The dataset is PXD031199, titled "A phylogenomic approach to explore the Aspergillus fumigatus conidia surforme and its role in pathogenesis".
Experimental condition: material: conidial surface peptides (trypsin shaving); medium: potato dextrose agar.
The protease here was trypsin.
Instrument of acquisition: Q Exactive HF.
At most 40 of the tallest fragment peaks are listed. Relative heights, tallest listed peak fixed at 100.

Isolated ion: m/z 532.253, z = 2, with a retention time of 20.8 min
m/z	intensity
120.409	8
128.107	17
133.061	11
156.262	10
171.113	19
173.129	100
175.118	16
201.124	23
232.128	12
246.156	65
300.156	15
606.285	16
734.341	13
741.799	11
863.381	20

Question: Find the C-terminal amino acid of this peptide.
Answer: Arginine [R].

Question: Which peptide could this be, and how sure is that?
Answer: SIEQSGTDAR - almost certain

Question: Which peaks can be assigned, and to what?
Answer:
175.118 → y_1
246.156 → y_2
606.285 → y_6
734.341 → y_7
863.381 → y_8
201.124 → b_2
173.129 → a_2

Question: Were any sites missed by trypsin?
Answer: No missed sites.